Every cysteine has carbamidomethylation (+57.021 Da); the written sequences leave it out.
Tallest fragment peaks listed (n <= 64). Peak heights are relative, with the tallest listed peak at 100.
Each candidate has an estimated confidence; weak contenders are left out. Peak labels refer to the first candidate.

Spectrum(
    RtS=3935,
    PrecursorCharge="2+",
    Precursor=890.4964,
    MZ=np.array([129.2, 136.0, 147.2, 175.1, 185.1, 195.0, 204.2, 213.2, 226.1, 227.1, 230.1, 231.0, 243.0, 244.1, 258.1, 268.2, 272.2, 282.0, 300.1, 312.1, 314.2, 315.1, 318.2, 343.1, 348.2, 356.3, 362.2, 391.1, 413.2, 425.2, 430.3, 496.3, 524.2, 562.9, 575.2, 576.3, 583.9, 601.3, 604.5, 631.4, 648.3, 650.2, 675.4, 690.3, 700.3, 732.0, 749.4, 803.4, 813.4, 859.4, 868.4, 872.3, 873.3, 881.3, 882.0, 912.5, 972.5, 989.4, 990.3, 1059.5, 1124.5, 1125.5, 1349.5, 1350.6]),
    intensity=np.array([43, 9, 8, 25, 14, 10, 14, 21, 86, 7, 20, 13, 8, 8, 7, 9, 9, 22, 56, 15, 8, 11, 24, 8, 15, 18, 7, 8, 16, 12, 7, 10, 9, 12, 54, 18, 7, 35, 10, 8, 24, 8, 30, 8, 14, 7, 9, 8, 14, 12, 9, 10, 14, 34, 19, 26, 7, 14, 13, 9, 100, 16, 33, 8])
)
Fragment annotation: [(175.1, "y_1 +R"), (391.1, "y_3 +SE"), (601.3, "y_5 +PI"), (700.3, "y_6 +V"), (813.4, "y_7 +I"), (912.5, "y_8 +V"), (1124.5, "y_10 +PD"), (562.9, "y_10^2"), (1349.5, "y_12 +PK"), (675.4, "y_12^2"), (732.0, "y_13^2 +I"), (318.2, "b_3 +[Acetyl]-TSS"), (868.4, "b_8"), (803.4, "b_15^2"), (213.2, "b_2-H2O"), (300.1, "b_3-H2O"), (413.2, "b_4-H2O"), (881.3, "precursor-H2O^2"), (1125.5, "y_10+i"), (1350.6, "y_12+i")]
Peptide call: [Acetyl]-TSSIPKPDVIVPISER
Chance of being right: 0.85
Competing matches: something unlisted [0.15]
Modified residues: acetylation on the N-terminus | Molecular formula: C79H134N20O26 | Calculated mass: 1778.9778 Da | Precursor mass error: +0.2 ppm | Explained intensity: 43% | Bond coverage: 9 of 15 | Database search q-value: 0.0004 | Protein: Uncharacterized protein (SPN3US_0103, G5DEJ6) | Taxon: Salmonella phage | Residues whose order the peaks leave open: T1-S3, P5-K6, P7-D8, P12-I13, S14-E15

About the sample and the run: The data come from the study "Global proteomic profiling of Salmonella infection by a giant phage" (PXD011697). Sample organism: Salmonella phage SPN3US. The sample: material: cells; medium: M9CA medium with glucose. The enzyme used for digestion was trypsin. The instrument in this experiment was Orbitrap Fusion Lumos. MS2 resolution: low (0.5 m/z tolerance).